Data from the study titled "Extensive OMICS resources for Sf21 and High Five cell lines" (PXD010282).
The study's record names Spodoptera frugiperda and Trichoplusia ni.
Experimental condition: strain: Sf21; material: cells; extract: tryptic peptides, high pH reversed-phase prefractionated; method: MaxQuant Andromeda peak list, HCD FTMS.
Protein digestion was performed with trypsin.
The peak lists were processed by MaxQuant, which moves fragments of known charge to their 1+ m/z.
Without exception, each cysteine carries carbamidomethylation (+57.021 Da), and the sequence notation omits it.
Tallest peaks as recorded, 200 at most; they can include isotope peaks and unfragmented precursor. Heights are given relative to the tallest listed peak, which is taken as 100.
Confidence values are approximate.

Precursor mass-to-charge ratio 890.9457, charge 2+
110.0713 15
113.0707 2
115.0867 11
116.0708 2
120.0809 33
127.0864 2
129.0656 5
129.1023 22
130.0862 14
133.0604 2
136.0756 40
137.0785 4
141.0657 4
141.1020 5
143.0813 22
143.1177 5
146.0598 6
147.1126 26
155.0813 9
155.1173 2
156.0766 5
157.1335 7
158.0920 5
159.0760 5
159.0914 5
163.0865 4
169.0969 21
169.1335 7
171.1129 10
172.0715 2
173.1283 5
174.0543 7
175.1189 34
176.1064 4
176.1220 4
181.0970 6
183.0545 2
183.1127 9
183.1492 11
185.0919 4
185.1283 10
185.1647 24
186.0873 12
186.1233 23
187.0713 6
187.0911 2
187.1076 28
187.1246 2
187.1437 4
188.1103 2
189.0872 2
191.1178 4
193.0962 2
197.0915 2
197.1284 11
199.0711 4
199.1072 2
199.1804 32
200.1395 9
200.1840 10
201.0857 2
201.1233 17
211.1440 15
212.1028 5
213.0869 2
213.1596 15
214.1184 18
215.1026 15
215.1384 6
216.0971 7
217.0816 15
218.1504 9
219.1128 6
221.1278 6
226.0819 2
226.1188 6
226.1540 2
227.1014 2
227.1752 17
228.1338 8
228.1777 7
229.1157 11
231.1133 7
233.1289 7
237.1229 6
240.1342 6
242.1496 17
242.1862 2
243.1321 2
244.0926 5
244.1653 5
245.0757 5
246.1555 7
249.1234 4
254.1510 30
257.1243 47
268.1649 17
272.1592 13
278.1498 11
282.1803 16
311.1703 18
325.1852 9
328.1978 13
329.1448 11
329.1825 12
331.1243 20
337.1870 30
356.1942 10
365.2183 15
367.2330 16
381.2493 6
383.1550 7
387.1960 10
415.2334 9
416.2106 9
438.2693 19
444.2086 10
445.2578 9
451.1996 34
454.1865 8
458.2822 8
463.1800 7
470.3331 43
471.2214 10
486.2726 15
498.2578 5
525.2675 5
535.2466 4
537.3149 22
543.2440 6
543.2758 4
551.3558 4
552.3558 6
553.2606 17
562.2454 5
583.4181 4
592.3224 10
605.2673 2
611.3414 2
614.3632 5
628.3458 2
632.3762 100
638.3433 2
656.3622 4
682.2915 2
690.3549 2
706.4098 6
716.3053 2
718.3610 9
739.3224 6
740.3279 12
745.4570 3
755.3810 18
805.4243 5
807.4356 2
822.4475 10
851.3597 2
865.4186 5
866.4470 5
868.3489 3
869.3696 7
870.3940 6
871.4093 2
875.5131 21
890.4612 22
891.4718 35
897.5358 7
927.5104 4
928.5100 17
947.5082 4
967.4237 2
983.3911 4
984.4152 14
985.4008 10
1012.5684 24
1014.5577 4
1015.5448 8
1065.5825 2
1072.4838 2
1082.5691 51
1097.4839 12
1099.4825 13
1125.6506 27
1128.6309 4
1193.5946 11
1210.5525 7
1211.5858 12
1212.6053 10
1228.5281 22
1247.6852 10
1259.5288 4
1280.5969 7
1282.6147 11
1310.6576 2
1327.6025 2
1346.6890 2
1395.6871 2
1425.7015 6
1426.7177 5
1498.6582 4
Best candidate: AANVDVEPYW[Trp->Kynurenin]PGLFAK (probable, 90%)
Theoretical neutral mass: 1779.8832 Da; Error: -3.6 ppm; Intensity explained: 29%; Backbone bonds with an ion: 10 of 15; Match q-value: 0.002; Neutral mass: 1779.877 Da; Residues whose order the peaks leave open: V6-E7, P8-Y9, P11-L13
Fragment annotation: 147.1126 = y1 +K | 218.1504 = y2 +A | 365.2183 = y3 +F | 632.3762 = y6 +PGL | 822.4475 = y7 +W[Trp->Kynurenin] | 1082.5691 = y9 +PY | 1310.6576 = y11 +VE | 1425.7015 = y12 +D | 143.0813 = b2 +AA | 257.1243 = b3 +N | 356.1942 = b4 +V | 471.2214 = b5 +D | 129.1023 = y1-H2O | 130.0862 = y1-NH3 | 200.1395 = y2-H2O | 201.1233 = y2-NH3 | 805.4243 = y7-NH3 | 1193.5946 = y10-H2O | 454.1865 = b5-NH3 | 553.2606 = b6-NH3 | 115.0867 = a2 | 328.1978 = a4 | 268.1649 = internal PGL | 329.1448 = internal NVD | 415.2334 = internal PGLF | 451.1996 = internal PYW[Trp->Kynurenin] | 486.2726 = internal PGLFA | 605.2673 = internal PYW[Trp->Kynurenin]PG | 120.0809 = imm F | 136.0756 = imm Y | 159.0914 = imm W | 137.0785 = imm Y M+1